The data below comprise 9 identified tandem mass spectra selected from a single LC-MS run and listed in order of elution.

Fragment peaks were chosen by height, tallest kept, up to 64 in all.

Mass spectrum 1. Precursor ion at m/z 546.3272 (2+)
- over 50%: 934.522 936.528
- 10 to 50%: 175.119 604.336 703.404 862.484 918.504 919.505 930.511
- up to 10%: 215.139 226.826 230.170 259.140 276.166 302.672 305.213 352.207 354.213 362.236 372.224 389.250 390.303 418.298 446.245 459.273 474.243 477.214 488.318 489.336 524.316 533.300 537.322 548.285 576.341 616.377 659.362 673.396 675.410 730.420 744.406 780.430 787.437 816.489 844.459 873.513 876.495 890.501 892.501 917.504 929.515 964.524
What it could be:
* [TMTpro]-GGGGAVLTR (almost certain, 99%)
Peak labels: [(175.119, "y1"), (259.140, "y2-NH3"), (276.166, "y2"), (305.213, "whole tag"), (362.236, "b1"), (372.224, "y3-NH3"), (389.250, "y3"), (488.318, "y4"), (533.300, "b4"), (537.322, "p-H2O 2+"), (576.341, "a5"), (604.336, "b5"), (616.377, "y6"), (673.396, "y7"), (675.410, "a6"), (703.404, "b6"), (730.420, "y8"), (816.489, "b7")]

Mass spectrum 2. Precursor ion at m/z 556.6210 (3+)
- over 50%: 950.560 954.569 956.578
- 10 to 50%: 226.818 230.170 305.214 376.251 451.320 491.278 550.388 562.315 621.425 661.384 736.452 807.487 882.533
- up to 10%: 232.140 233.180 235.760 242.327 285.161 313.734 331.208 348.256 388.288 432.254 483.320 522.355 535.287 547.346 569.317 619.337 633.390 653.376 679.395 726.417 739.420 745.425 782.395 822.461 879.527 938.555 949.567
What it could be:
* [TMTpro]-EQGYM[Oxidation]GLHTVGR (highly likely, 90%)
Peak labels: [(232.140, "y2"), (285.161, "y5 2+"), (305.214, "whole tag"), (331.208, "y3"), (432.254, "y4"), (535.287, "p-CH4SO 3+"), (562.315, "b2"), (569.317, "y5"), (619.337, "b3"), (739.420, "y7"), (782.395, "b4"), (822.461, "y8-CH4SO")]

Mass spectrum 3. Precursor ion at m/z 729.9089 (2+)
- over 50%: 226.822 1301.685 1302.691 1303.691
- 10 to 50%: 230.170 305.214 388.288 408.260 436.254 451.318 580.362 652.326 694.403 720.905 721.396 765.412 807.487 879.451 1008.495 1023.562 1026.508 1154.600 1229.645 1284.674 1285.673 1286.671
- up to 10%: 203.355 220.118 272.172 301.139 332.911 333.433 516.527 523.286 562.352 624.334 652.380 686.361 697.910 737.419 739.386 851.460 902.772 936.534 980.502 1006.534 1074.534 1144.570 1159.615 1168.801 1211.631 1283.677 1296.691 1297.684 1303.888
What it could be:
* [TMTpro]-MSELNEK[TMTpro] (almost certain, 99%)
Peak labels: [(305.214, "whole tag"), (408.260, "a1"), (436.254, "b1"), (451.318, "y1"), (523.286, "b2"), (562.352, "y2-H2O"), (580.362, "y2"), (624.334, "a3"), (652.326, "b3"), (694.403, "y3"), (720.905, "p-H2O 2+"), (721.396, "p-NH3 2+"), (737.419, "a4"), (765.412, "b4"), (807.487, "y4"), (851.460, "a5"), (879.451, "b5"), (936.534, "y5"), (980.502, "a6"), (1006.534, "y6-NH3"), (1008.495, "b6"), (1023.562, "y6")]

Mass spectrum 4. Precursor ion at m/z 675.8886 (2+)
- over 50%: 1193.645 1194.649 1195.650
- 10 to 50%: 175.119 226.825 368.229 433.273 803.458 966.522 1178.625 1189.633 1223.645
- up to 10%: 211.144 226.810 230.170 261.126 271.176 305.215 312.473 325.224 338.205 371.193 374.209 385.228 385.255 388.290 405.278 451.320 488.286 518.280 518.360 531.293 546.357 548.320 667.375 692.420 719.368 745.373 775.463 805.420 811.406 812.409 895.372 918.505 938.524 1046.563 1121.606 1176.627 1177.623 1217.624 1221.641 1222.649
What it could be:
* [TMTpro]-QLEQYPLR (almost certain, 98%)
Peak labels: [(175.119, "y1"), (271.176, "y2-NH3"), (305.215, "whole tag"), (368.229, "y3-NH3"), (371.193, "internal LEQ"), (374.209, "internal YPL"), (385.255, "y3"), (405.278, "a1"), (433.273, "b1"), (518.360, "a2"), (531.293, "y4-NH3"), (546.357, "b2"), (548.320, "y4"), (667.375, "p-NH3 2+"), (775.463, "a4"), (803.458, "b4"), (805.420, "y6"), (918.505, "y7"), (938.524, "a5"), (966.522, "b5")]

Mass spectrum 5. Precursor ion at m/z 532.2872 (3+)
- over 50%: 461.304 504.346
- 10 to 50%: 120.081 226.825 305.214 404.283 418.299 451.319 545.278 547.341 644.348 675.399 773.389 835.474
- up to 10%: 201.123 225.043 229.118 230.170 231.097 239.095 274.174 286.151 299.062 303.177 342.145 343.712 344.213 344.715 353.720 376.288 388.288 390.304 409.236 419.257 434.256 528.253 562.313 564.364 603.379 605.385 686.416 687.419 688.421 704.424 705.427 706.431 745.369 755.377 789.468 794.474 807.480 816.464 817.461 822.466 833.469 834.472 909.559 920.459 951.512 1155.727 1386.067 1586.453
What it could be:
* [TMTpro]-LEQFEVNQQR (almost certain, 99%)
Peak labels: [(120.081, "Imm-F"), (286.151, "y2-NH3"), (303.177, "y2"), (305.214, "whole tag"), (390.304, "a1"), (418.299, "b1"), (528.253, "y4-NH3"), (545.278, "y4"), (547.341, "b2"), (644.348, "y5"), (675.399, "b3"), (755.377, "y6-H2O"), (773.389, "y6"), (794.474, "a4"), (822.466, "b4"), (920.459, "y7"), (951.512, "b5")]

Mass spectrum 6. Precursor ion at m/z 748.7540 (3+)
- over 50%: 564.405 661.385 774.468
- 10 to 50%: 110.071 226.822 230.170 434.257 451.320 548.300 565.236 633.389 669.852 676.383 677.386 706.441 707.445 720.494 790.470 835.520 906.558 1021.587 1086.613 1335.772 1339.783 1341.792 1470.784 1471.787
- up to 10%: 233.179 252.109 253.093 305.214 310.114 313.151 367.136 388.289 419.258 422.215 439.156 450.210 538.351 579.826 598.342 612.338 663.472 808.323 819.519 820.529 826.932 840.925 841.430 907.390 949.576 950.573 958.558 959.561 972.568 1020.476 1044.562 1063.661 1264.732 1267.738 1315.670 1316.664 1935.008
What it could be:
* [TMTpro]-NEIIPTGGHDADGVLK[TMTpro] (almost certain, 99%)
Peak labels: [(110.071, "Imm-H"), (252.109, "internal GGH"), (253.093, "internal HD"), (305.214, "whole tag"), (310.114, "internal GHD"), (313.151, "internal PTGG"), (367.136, "internal GGHD"), (419.258, "b1"), (439.156, "internal HDAD"), (450.210, "internal PTGGH"), (451.320, "y1"), (548.300, "b2"), (564.405, "y2"), (565.236, "internal PTGGHD"), (579.826, "y8 2+"), (612.338, "b9 2+"), (633.389, "a3"), (661.385, "b3"), (663.472, "y3"), (669.852, "b10 2+"), (720.494, "y4"), (774.468, "b4"), (835.520, "y5"), (840.925, "b14 2+"), (841.430, "b14 2+ iso1"), (906.558, "y6"), (972.568, "b6"), (1021.587, "y7"), (1086.613, "b8"), (1470.784, "y12"), (1471.787, "y12 iso1")]

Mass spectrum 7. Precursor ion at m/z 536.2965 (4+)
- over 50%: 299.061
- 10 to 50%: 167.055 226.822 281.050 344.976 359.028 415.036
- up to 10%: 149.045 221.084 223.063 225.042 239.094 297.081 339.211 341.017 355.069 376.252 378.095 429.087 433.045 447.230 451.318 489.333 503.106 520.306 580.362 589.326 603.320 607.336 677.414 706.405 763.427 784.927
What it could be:
* [TMTpro]-SGASVGIDDM[Oxidation]VIPEK[TMTpro] (highly likely, 90%)
Peak labels: [(339.211, "y3 2+"), (451.318, "y1"), (520.306, "b3"), (580.362, "y2"), (589.326, "b4-H2O"), (607.336, "b4"), (677.414, "y3"), (706.405, "b5"), (763.427, "b6")]

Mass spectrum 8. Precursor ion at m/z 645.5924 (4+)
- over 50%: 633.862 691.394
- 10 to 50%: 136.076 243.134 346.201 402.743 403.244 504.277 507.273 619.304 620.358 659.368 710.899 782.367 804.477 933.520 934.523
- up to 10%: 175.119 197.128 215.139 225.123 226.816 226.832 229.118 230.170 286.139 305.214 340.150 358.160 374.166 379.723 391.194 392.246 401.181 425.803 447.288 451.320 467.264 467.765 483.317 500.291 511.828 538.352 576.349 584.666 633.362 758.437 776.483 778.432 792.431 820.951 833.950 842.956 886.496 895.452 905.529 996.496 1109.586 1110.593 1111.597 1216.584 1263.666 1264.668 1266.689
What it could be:
* [TMTpro]-LK[TMTpro]DGEDPGYTLYDLSER (almost certain, 99%)
Peak labels: [(136.076, "Imm-Y"), (175.119, "y1"), (305.214, "whole tag"), (374.166, "y3-NH3"), (391.194, "y3"), (425.803, "b2 2+"), (483.317, "b3 2+"), (504.277, "y4"), (511.828, "b4 2+"), (576.349, "b5 2+"), (619.304, "y5"), (633.862, "b6 2+"), (710.899, "b8 2+"), (782.367, "y6"), (792.431, "b9 2+"), (833.950, "b10-H2O 2+"), (842.956, "b10 2+"), (895.452, "y7"), (996.496, "y8"), (1216.584, "y10")]

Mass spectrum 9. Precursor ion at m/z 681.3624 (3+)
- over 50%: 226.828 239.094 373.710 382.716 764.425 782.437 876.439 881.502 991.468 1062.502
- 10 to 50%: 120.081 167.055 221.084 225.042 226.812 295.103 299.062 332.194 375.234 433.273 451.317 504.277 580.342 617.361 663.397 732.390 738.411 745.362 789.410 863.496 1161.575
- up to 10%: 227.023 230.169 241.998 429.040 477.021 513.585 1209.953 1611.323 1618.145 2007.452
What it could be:
* [TMTpro]-QFTTVVADSGDIESIR (almost certain, 99%)
Peak labels: [(120.081, "Imm-F"), (375.234, "y3"), (433.273, "b1"), (504.277, "y4"), (580.342, "b2"), (617.361, "y5"), (732.390, "y6"), (764.425, "b4-H2O"), (782.437, "b4"), (789.410, "y7"), (863.496, "b5-H2O"), (876.439, "y8"), (881.502, "b5"), (991.468, "y9"), (1062.502, "y10"), (1161.575, "y11")]

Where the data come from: The digest was prepared with trypsin. Instrument used: Orbitrap Fusion Lumos.